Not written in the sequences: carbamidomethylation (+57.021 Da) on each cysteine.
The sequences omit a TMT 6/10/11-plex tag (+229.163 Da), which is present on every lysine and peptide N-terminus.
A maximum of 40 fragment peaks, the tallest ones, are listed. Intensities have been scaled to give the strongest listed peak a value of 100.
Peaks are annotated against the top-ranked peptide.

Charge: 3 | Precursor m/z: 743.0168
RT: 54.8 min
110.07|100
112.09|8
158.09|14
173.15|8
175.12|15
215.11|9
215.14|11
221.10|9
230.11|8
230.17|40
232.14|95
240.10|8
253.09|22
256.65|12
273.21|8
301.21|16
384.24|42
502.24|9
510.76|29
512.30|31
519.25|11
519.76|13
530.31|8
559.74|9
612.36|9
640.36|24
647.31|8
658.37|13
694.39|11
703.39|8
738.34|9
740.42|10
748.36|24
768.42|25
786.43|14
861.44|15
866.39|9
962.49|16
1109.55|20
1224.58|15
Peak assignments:
Imm-H: 110.07
Imm-R-17: 112.09
y(1)-17: 158.09
y(1): 175.12
y(2)-17: 215.11
TL internal: 215.14
TQ internal: 230.11
tag ion: 230.17
y(2): 232.14
HD internal: 253.09
a(1): 273.21
b(1): 301.21
b(2)-98: 384.24
b(7)-98^2+: 510.76
b(3)-98: 512.30
y(5): 519.25
b(7)^2+: 559.74
b(4)-98: 640.36
y(6): 647.31
b(4): 738.34
y(7): 748.36
b(5)-98: 768.42
y(8): 861.44
b(5): 866.39
y(9): 962.49
y(10): 1109.55
y(11): 1224.58
Sequence: AT[Phospho]QQQHDFTLTQTADGR, probability 99%
Modifications: phosphorylation on T2
Theoretical neutral mass: 2226.0269 Da
Precursor mass error: +0.7 ppm
Bond coverage: 12 of 16
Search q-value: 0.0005
Species: Homo sapiens
Order not fixed by the main ion series: T2-Q4, T13-D15

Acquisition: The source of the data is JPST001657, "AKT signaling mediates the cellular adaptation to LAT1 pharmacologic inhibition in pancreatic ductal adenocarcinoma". The origin of the sample is Homo sapiens. Proteolysis was carried out with trypsin. The instrument in this experiment was Q Exactive.